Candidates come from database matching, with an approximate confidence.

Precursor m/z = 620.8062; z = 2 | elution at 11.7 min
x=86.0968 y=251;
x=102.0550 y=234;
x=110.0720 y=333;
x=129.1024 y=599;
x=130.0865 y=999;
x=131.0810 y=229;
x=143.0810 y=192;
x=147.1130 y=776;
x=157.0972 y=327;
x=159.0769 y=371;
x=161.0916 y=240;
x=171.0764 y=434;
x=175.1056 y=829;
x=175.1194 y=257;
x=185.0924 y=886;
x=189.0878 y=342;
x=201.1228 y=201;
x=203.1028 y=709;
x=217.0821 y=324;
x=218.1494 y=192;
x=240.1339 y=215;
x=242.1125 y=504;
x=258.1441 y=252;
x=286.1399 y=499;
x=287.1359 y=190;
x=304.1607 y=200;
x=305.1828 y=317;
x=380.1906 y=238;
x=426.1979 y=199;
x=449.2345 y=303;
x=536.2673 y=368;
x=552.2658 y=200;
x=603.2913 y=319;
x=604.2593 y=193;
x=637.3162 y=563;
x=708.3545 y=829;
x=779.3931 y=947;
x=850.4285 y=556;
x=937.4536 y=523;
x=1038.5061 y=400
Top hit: TTTSAAATSGSSAK, probability 0.99
Mods: none; Elemental formula: C48H85N15O23; Theoretical neutral mass: 1239.5943 Da; Mass error: +2.9 ppm; Explained intensity: 74%; Bonds covered: 11 of 13; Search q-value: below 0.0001
Ions assigned:
x=86.0968 y=251 n/a;
x=102.0550 y=234 n/a;
x=110.0720 y=333 n/a;
x=129.1024 y=599 y(1)-H2O+;
x=130.0865 y=999 y(1)-NH3+;
x=131.0810 y=229 internal SA-CO;
x=143.0810 y=192 internal AA;
x=147.1130 y=776 y(1)+;
x=157.0972 y=327 n/a;
x=159.0769 y=371 internal SA;
x=161.0916 y=240 internal TS-CO;
x=171.0764 y=434 internal TS-H2O;
x=175.1056 y=829 a(2)+;
x=175.1194 y=257 n/a;
x=185.0924 y=886 b(2)-H2O+;
x=189.0878 y=342 internal TS;
x=201.1228 y=201 y(2)-NH3+;
x=203.1028 y=709 b(2)+;
x=217.0821 y=324 n/a;
x=218.1494 y=192 y(2)+;
x=240.1339 y=215 n/a;
x=242.1125 y=504 n/a;
x=258.1441 y=252 n/a;
x=286.1399 y=499 b(3)-H2O+;
x=287.1359 y=190 n/a;
x=304.1607 y=200 n/a;
x=305.1828 y=317 y(3)+;
x=380.1906 y=238 n/a;
x=426.1979 y=199 n/a;
x=449.2345 y=303 y(5)+;
x=536.2673 y=368 y(6)+;
x=552.2658 y=200 n/a;
x=603.2913 y=319 n/a;
x=604.2593 y=193 n/a;
x=637.3162 y=563 y(7)+;
x=708.3545 y=829 y(8)+;
x=779.3931 y=947 y(9)+;
x=850.4285 y=556 y(10)+;
x=937.4536 y=523 y(11)+;
x=1038.5061 y=400 y(12)+

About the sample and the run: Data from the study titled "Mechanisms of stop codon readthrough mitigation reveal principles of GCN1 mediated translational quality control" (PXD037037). Species listed for the study: Caenorhabditis elegans and Homo sapiens. Proteins were proteolysed with trypsin. Spectra from Q Exactive HF, fragmentation method HCD.